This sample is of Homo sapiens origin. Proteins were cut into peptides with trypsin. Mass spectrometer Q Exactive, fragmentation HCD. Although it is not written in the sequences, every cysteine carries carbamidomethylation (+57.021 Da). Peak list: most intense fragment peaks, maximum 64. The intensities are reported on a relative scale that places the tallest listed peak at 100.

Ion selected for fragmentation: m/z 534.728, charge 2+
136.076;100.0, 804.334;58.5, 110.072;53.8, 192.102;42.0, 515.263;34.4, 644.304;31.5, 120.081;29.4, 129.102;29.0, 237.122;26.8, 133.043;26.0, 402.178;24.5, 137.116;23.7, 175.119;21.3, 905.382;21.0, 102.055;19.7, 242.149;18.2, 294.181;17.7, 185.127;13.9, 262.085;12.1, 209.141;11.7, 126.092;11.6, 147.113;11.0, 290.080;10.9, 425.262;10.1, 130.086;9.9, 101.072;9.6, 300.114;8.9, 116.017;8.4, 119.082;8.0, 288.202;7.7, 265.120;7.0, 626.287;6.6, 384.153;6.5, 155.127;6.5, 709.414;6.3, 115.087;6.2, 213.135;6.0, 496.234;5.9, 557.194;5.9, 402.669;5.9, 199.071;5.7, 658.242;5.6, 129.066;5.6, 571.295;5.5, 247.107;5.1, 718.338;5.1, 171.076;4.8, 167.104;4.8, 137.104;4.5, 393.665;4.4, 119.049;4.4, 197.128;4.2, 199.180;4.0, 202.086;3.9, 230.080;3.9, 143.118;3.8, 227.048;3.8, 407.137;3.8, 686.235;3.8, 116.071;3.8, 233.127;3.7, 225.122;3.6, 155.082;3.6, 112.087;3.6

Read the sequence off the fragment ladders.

The precursor is at m/z 534.728, its charge is 2+, and its neutral mass is 1067.441 Da.

y ions read from the C-terminal end; the starting point is water plus a proton (19.018):
y1 185.127: +166.109 = R(+10.01)
y2 242.149: +57.022 = G
y3 402.178: +160.029 = C(+57.02)
y4 515.263: +113.085 = L/I
y5 644.304: +129.041 = E
y6 804.334: +160.030 = C(+57.02)
y7 905.382: +101.048 = T
Final y -> MH+: 163.07 = Y

Matched to YTCEICGR[Label:13C(6)15N(4)], 1067.440 Da calc. These steps cannot tell L from I.

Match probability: 99%
Explained peaks: 185.127 [y1] | 242.149 [y2] | 402.178 [y3] | 515.263 [y4] | 644.304 [y5] | 804.334 [y6] | 402.669 [y6(2+)] | 905.382 [y7] | 265.120 [b2] | 225.122 [y2-NH3] | 626.287 [y5-H2O] | 393.665 [y6-H2O(2+)] | 247.107 [b2-H2O] | 407.137 [b3-H2O] | 237.122 [a2] | 262.085 [int(TC)] | 290.080 [int(CE)] | 102.055 [imm(E)] | 133.043 [imm(C(cam))] | 136.076 [imm(Y)]